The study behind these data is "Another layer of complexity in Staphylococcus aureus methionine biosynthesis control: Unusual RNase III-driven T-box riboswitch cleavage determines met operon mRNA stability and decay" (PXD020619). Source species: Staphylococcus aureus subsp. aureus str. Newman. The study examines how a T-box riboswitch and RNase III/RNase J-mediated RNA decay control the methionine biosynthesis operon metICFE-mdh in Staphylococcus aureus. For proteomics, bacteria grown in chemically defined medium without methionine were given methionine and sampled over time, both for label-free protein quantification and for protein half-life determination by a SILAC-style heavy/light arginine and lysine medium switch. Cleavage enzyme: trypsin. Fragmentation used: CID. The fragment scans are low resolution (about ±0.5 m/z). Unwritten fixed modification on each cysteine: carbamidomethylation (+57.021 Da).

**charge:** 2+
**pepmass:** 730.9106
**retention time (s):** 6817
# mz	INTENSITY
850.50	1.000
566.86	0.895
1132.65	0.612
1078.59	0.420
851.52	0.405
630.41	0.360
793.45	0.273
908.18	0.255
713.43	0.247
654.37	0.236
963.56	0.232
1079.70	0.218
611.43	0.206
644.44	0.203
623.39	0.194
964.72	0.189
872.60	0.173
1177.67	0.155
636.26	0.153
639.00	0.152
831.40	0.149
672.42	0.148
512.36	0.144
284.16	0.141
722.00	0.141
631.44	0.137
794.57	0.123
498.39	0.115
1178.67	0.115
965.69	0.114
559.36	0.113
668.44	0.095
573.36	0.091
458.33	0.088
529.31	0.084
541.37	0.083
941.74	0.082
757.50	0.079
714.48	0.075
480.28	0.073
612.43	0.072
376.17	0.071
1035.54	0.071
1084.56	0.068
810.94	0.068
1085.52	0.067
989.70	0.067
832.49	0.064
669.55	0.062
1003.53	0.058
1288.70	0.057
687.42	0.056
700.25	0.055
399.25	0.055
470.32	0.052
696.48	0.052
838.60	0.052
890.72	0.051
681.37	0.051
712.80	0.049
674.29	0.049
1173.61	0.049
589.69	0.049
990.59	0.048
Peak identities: 284.16: b3; 458.33: y4; 470.32: a5; 480.28: b5-H2O; 498.39: b5; 573.36: y5; 611.43: b6; 630.41: y6; 631.44: y6 isotope; 639.00: y12^2; 668.44: b7; 722.00: precursor-H2O^2; 793.45: y7; 794.57: y7 isotope; 831.40: b8; 850.50: y8; 851.52: y8 isotope; 963.56: y9; 1003.53: b10; 1078.59: y10; 1079.70: y10 isotope; 1173.61: b12; 1177.67: y11; 1178.67: y11 isotope
Peptide call: LAVVDIGYGDGILR
Posterior probability: 99%
Also possible: nothing close
Modifications: none
Elemental formula: C66H109N17O20
Precursor error: +2.2 ppm
Bonds covered: 10 of 13
Protein's organism: Staphylococcus aureus
Precursor neutral mass: 1459.807 Da
Order taken from the database: L1-A2, G11-I12, L13-R14